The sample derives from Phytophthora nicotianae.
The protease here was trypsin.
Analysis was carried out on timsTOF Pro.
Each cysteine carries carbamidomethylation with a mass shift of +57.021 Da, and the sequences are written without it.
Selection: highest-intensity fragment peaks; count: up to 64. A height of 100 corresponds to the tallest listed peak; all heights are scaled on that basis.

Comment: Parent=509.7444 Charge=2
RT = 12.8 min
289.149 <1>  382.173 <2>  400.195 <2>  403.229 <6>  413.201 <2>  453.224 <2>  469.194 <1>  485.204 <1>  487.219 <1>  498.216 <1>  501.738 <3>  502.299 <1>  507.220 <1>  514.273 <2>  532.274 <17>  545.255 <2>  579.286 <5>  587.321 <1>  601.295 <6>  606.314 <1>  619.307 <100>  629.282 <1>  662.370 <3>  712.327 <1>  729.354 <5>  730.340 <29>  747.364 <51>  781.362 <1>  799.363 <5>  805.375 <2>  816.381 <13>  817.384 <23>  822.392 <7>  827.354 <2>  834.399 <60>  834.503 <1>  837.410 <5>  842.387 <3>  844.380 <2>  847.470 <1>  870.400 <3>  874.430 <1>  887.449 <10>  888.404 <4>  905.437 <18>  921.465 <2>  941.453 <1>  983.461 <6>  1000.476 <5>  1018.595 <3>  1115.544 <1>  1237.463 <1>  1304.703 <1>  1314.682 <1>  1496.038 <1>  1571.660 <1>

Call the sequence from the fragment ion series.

Precursor neutral mass is 1017.474 Da (m/z 509.7444, charge state 2+).

Reading from the C-terminal end, the y series starts at water plus a proton (19.018):
y ion 403.229: +384.211 = an unresolved gap
y ion 532.274: +129.045 = E
y ion 619.307: +87.033 = S
y ion 747.364: +128.057 = Q
y ion 834.399: +87.035 = S
y ion 905.437: +71.038 = A
What is left from the last y ion to MH+: 113.04 = A with the terminal +42.01

We read the b series from the N-terminus, starting from a proton (1.007):
b ion 487.219: +486.212 = an unresolved gap
b ion 729.354: +242.135 = a gap, perhaps E + L/I, or K + N
b ion 844.380: +115.026 = D
What is left from the last b ion to MH+ less water: 156.09 = R

Joining the ladders at b 729.354 and y 403.229: 113.09 = L/I

The spectrum matches (ac)-AASQSELDR, whose calculated mass is 1017.473 Da. Caveat: nothing in these steps tells L from I.

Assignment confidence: 0.99
Labelled peaks:
- 403.229: y_3
- 532.274: y_4
- 619.307: y_5
- 747.364: y_6
- 834.399: y_7
- 905.437: y_8
- 453.224: y_8++
- 487.219: b_5
- 729.354: b_7
- 844.380: b_8
- 601.295: y_5-H2O
- 730.340: y_6-NH3
- 816.381: y_7-H2O
- 817.384: y_7-NH3
- 888.404: y_8-NH3
- 382.173: b_4-H2O
- 712.327: b_7-NH3
- 827.354: b_8-NH3